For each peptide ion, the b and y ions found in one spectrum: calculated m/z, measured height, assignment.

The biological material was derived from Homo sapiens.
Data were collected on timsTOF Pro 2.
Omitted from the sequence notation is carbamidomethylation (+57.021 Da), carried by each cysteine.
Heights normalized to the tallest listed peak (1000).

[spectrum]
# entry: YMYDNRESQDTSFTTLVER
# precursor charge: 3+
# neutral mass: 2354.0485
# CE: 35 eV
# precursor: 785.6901
peak_mz | Height | Annotation
295.111 | 624 | b2
403.230 | 846 | y3
433.243 | 403 | y7 2+
458.174 | 530 | b3
516.314 | 221 | y4
573.201 | 315 | b4
594.243 | 1000 | b9 2+
617.362 | 483 | y5
648.825 | 624 | y11 2+
651.756 | 409 | b10 2+
702.280 | 537 | b11 2+
718.409 | 456 | y6
745.796 | 564 | b12 2+
819.330 | 362 | b13 2+
843.345 | 423 | b6
865.478 | 416 | y7
869.854 | 497 | b14 2+
891.935 | 665 | y15 2+
949.448 | 403 | y16 2+
952.510 | 631 | y8
972.388 | 651 | b7
1030.980 | 597 | y17 2+
1053.557 | 134 | y9
1059.420 | 302 | b8
1096.500 | 772 | y18 2+
1168.584 | 87 | y10
1187.479 | 383 | b9
1403.553 | 141 | b11

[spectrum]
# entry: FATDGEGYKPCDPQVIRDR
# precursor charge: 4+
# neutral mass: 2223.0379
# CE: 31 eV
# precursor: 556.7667
peak_mz | Height | Annotation
219.113 | 521 | b2
320.160 | 667 | b3
442.259 | 969 | y7 2+
579.788 | 875 | y9 2+
628.314 | 958 | y10 2+
692.362 | 708 | y11 2+
773.893 | 854 | y12 2+
802.404 | 552 | y13 2+
866.925 | 1000 | y14 2+
883.511 | 312 | y7
895.436 | 854 | y15 2+
1255.621 | 510 | y10

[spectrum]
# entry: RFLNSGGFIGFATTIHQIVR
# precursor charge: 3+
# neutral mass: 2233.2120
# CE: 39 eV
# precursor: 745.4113
peak_mz | Height | Annotation
383.240 | 851 | y6 2+
387.271 | 489 | y3
433.764 | 475 | y7 2+
440.227 | 759 | b8 2+
484.288 | 674 | y8 2+
496.769 | 532 | b9 2+
515.330 | 503 | y4
519.806 | 638 | y9 2+
525.280 | 596 | b10 2+
531.304 | 397 | b4
593.341 | 433 | y10 2+
598.814 | 567 | b11 2+
621.851 | 560 | y11 2+
634.333 | 638 | b12 2+
652.389 | 326 | y5
675.357 | 433 | b6
678.393 | 638 | y12 2+
684.857 | 674 | b13 2+
732.379 | 652 | b7
765.473 | 482 | y6
852.465 | 617 | y16 2+
860.452 | 603 | b16 2+
866.521 | 354 | y7
879.447 | 411 | b8
924.481 | 454 | b17 2+
967.568 | 1000 | y8
981.023 | 447 | b18 2+
992.531 | 71 | b9
1030.557 | 596 | b19 2+
1038.605 | 468 | y9
1049.553 | 894 | b10
1185.674 | 418 | y10
1196.621 | 603 | b11
1242.695 | 390 | y11
1267.658 | 489 | b12
1469.754 | 206 | b14
1582.838 | 128 | b15

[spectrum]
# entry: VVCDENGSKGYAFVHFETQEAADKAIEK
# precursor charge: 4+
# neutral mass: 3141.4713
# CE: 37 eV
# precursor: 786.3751
peak_mz | Height | Annotation
359.175 | 634 | b3
423.240 | 866 | y8 2+
588.372 | 433 | y5
602.314 | 798 | y11 2+
603.244 | 679 | b5
640.782 | 530 | b12 2+
703.398 | 604 | y6
717.287 | 67 | b6
740.370 | 873 | y13 2+
774.309 | 537 | b7
774.436 | 410 | y7
808.899 | 1000 | y14 2+
845.473 | 604 | y8
858.434 | 545 | y15 2+
931.968 | 791 | y16 2+
967.486 | 351 | y17 2+
974.515 | 381 | y9
989.436 | 634 | b9
1020.960 | 582 | b18 2+
1049.018 | 224 | y18 2+
1077.529 | 358 | y19 2+
1141.576 | 67 | y20 2+
1149.510 | 552 | b20 2+
1278.061 | 784 | b23 2+
1479.733 | 284 | y13

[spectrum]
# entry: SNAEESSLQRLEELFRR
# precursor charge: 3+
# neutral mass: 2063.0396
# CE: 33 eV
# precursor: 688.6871
peak_mz | Height | Annotation
296.190 | 610 | y4 2+
531.205 | 398 | b5
623.854 | 1000 | y9 2+
723.912 | 644 | y11 2+
831.950 | 254 | y13 2+
896.471 | 475 | y14 2+
931.990 | 712 | y15 2+
945.471 | 796 | b16 2+

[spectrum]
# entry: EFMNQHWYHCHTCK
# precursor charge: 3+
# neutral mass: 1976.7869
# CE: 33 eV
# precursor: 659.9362
peak_mz | Height | Annotation
408.191 | 497 | y3
503.205 | 1000 | y7 2+
545.250 | 639 | y4
568.735 | 379 | b8 2+
596.245 | 485 | y8 2+
637.264 | 278 | b9 2+
664.774 | 811 | y9 2+
705.281 | 539 | y5
728.804 | 746 | y10 2+
785.809 | 124 | b11 2+
785.825 | 503 | y11 2+
787.319 | 367 | b6
842.340 | 420 | y6
851.345 | 385 | y12 2+
916.348 | 580 | b13 2+
973.398 | 112 | b7
1005.403 | 249 | y7
1191.482 | 367 | y8